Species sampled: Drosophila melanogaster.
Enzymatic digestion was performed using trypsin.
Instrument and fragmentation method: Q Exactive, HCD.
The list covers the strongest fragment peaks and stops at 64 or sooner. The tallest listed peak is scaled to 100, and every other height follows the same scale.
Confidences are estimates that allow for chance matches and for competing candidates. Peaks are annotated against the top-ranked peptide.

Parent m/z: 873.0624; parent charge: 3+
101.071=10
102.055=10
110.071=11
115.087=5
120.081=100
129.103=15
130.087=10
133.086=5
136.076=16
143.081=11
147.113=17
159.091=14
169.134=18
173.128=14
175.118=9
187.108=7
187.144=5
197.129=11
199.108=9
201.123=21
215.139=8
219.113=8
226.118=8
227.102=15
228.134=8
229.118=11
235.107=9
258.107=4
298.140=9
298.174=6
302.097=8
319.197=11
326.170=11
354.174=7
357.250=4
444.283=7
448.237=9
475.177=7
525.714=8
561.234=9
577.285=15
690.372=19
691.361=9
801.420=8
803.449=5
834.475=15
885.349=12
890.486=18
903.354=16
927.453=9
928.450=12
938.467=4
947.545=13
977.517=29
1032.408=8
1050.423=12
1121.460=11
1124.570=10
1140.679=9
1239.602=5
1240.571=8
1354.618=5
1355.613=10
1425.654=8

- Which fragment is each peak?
  147.113 y1 +K
319.197 y3 +TA
448.237 y4 +E
577.285 y5 +E
690.372 y6 +L
803.449 y7 +L
890.486 y8 +S
977.517 y9 +S
1124.570 y10 +F
1239.602 y11 +D
1354.618 y12 +D
1425.654 y13 +A
903.354 b8
1050.423 b9 +F
525.714 b9^2+
1121.460 b10 +A
561.234 b10^2+
129.103 y1-H2O
130.087 y1-NH3
201.123 y2-NH3
885.349 b8-H2O
1032.408 b9-H2O
102.055 a1
115.087 int AA-CO
143.081 int AA
219.113 int FA
235.107 int FS
258.107 int AAD
302.097 int ADD
110.071 H immonium
120.081 F immonium

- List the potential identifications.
  Q[Deamidated]SHDM[Oxidation]SSLFAAADDFSSLLEETAK (prob. 90%); alternatively Q[Deamidated]SH[Oxidation]DMSSLFAAADDFSSLLEETAK (prob. 5%)
The site of the modification is ambiguous.

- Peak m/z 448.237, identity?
  You are looking at y4 at m/z 448.237, which corresponds to the last 4 residues (ETAK), charge 1+.

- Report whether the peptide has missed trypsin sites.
  There are none.

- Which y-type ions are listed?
  y1, y3, y4, y5, y6, y7, y8, y9, y10, y11, y12 and y13.

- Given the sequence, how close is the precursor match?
  The deviation from the calculated m/z of 873.0585 is +4.4 ppm.